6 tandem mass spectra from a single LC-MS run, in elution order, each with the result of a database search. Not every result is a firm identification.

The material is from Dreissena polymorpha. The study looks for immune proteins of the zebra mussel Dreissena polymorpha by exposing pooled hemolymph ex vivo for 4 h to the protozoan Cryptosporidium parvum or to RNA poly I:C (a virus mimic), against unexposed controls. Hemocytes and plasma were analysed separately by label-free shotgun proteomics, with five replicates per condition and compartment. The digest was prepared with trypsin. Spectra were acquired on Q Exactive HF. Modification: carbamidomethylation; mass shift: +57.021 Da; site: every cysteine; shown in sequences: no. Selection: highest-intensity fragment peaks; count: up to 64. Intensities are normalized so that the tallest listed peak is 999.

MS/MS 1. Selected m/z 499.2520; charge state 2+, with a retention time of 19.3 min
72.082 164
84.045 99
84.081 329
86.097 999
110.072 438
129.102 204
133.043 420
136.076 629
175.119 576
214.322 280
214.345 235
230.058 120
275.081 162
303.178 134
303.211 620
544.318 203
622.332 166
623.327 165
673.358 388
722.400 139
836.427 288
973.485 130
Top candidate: no peptide assigned

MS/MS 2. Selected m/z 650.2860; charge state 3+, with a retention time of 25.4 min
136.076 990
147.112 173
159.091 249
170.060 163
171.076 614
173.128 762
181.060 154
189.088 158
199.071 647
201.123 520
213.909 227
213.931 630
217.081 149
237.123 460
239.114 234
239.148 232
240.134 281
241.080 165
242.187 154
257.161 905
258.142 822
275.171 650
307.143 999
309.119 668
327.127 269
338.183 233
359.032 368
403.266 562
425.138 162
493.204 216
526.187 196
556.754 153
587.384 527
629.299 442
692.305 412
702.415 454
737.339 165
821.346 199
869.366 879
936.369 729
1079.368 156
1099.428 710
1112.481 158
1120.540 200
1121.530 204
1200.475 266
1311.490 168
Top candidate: no reliable match

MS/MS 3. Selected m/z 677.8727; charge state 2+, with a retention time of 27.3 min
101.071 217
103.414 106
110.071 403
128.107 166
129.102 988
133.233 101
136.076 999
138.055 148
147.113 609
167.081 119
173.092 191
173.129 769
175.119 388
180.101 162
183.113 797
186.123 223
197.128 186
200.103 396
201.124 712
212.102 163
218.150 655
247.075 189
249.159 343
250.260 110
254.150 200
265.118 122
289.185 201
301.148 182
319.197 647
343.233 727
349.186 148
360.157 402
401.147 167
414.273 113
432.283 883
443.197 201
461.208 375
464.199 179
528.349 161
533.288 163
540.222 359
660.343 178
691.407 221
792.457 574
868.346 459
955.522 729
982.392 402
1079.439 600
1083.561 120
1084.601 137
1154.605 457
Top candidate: VTAQYTYGKPVK - almost certain
Chemical formula: C63H99N15O18
Precursor error: +1.2 ppm
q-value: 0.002
Peak assignments: [(101.071, "immonium Q"), (129.102, "y_1-18"), (136.076, "immonium Y"), (147.113, "y_1"), (173.129, "a_2"), (183.113, "b_2-18"), (201.124, "b_2"), (254.150, "b_3-18"), (301.148, "internal TAQ"), (343.233, "y_3"), (349.186, "internal YGK"), (528.349, "y_5"), (533.288, "y_9-18^2+"), (691.407, "y_6"), (792.457, "y_7"), (955.522, "y_8"), (1154.605, "y_10")]

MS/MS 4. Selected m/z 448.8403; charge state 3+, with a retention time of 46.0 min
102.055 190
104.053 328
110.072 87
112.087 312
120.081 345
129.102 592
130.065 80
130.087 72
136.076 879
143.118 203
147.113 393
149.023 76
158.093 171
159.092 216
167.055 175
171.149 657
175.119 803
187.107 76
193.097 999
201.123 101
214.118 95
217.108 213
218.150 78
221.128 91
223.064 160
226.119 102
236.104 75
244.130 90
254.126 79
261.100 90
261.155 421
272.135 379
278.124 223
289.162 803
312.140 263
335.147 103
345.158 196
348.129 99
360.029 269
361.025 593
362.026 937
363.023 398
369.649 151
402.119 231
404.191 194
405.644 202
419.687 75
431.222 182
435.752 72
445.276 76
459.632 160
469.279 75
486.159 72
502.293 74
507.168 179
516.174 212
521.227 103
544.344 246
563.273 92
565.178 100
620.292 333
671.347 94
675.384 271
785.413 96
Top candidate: no peptide assigned

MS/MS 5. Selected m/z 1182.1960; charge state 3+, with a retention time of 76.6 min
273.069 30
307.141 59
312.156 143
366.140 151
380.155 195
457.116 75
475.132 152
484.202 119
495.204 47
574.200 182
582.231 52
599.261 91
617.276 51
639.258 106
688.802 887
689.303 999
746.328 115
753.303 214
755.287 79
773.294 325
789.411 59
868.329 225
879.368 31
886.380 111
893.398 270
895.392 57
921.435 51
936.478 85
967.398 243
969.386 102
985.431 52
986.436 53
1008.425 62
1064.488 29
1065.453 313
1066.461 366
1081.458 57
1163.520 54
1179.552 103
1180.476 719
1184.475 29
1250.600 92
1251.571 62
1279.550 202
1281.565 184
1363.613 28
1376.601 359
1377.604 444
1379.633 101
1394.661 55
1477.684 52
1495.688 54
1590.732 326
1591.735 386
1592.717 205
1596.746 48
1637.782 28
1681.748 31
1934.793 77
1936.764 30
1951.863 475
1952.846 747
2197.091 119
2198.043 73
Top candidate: no confident match

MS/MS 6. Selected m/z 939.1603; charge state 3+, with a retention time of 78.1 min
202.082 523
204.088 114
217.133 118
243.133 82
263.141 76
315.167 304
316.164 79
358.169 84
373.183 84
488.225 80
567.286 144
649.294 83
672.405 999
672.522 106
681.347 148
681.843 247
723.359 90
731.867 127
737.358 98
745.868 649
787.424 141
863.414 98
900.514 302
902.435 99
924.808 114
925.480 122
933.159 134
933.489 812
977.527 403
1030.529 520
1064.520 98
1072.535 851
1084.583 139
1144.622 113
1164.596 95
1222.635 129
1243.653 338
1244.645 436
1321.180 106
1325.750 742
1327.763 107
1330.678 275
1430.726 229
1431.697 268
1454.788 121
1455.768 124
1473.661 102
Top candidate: RSEFENTLRVEEPNTLIDLALAER - highly likely
Chemical formula: C121H199N35O42
Precursor error: +2.8 ppm
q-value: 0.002
Peak assignments: [(358.169, "y_3-17"), (373.183, "b_3"), (567.286, "b_9^2+"), (649.294, "b_5"), (672.405, "y_6"), (681.347, "b_11^2+"), (737.358, "b_12-17^2+"), (745.868, "b_12^2+"), (787.424, "y_7"), (900.514, "y_8"), (933.159, "p-18^3+"), (933.489, "p-17^3+"), (1072.535, "b_18^2+"), (1164.596, "b_20^2+"), (1321.180, "b_23^2+"), (1325.750, "y_12"), (1454.788, "y_13")]